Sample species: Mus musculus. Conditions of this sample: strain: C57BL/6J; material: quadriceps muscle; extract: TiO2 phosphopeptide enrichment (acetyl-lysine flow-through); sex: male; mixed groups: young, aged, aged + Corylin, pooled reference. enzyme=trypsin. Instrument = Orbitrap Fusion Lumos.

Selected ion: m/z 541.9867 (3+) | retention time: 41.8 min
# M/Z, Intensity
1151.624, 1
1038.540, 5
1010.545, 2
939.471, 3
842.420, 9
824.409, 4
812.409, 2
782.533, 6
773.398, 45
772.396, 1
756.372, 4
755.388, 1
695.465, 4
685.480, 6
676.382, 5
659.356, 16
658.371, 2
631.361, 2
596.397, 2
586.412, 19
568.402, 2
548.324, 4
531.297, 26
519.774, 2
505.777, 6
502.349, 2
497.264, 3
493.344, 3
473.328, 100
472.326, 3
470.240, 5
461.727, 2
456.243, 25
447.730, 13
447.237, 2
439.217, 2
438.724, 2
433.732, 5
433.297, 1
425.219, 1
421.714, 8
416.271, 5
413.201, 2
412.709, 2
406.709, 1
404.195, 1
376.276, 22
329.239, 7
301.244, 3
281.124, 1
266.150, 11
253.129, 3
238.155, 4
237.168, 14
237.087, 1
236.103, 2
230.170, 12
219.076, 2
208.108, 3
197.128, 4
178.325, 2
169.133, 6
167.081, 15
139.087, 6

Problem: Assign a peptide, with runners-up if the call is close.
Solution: [+229.1629]-VSDQNS[-18.0106]PVLPK[+229.1629] [probable]

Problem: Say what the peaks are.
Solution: 139.087 int. S[-18.0106]P-CO | 167.081 int. S[-18.0106]P | 169.133 int. PV-CO | 197.128 int. PV | 230.170 tag ion | 237.168 y2 2+ | 266.150 int. S[-18.0106]PV | 281.124 int. NS[-18.0106]P | 301.244 a1 | 329.239 b1 | 376.276 y1 | 416.271 b2 | 473.328 y2 | 531.297 b3 | 568.402 y3-H2O | 586.412 y3 | 631.361 a4 | 659.356 b4 | 685.480 y4 | 755.388 b5-H2O | 756.372 b5-NH3 | 773.398 b5 | 782.533 y5 | 824.409 b6-H2O | 842.420 b6 | 939.471 b7 | 1010.545 a8 | 1038.540 b8 | 1151.624 b9

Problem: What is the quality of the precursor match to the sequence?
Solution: The theoretical value, m/z 541.9872, yields a relative error of -0.9 ppm.

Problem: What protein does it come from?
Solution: Ubiquitin carboxyl-terminal hydrolase 24 (Usp24, B1AY13), residues 2039 to 2049.

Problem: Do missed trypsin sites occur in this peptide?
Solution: There are none.